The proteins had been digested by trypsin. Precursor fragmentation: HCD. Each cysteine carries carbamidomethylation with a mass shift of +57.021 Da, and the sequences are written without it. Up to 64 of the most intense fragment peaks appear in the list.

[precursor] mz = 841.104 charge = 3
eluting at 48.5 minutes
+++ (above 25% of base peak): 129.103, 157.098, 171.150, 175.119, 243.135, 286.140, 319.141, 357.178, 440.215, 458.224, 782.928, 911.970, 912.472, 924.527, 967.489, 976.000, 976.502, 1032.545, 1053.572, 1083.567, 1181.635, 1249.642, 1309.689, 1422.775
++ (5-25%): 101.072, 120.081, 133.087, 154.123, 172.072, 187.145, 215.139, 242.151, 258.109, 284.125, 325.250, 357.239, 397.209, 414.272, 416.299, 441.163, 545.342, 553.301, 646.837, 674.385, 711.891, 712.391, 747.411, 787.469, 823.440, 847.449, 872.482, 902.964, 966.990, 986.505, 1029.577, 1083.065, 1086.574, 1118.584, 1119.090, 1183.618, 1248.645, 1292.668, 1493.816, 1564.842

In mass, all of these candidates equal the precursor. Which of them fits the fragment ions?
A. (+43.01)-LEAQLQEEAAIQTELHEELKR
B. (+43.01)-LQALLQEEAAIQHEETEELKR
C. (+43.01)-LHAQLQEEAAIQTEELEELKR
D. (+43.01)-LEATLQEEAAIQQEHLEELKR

Choose D, (+43.01)-LEATLQEEAAIQQEHLEELKR.

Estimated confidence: 90%
Annotation:
* 101.072 = immonium Q
* 129.103 = a1
* 157.098 = b1
* 175.119 = y1
* 187.145 = internal TL-CO
* 215.139 = internal TL
* 242.151 = internal LQ
* 243.135 = internal LE
* 258.109 = internal QE
* 286.140 = b2
* 357.178 = b3
* 416.299 = y3
* 440.215 = b4-H2O
* 458.224 = b4
* 545.342 = y4
* 553.301 = b5-H2O
* 646.837 = y10-NH3++
* 674.385 = y5
* 711.891 = y11++
* 712.391 = y11++ isotope
* 747.411 = y12++
* 782.928 = y13++
* 787.469 = y6
* 847.449 = y14++
* 902.964 = y15-H2O++
* 911.970 = y15++
* 912.472 = y15++ isotope
* 924.527 = y7
* 966.990 = y16-H2O++
* 967.489 = y16-NH3++
* 976.000 = y16++
* 976.502 = y16++ isotope
* 1032.545 = y17++
* 1053.572 = y8
* 1083.065 = y18++
* 1083.567 = y18++ isotope
* 1118.584 = y19++
* 1119.090 = y19++ isotope
* 1181.635 = y9
* 1292.668 = y10-NH3
* 1309.689 = y10
* 1422.775 = y11
* 1493.816 = y12
* 1564.842 = y13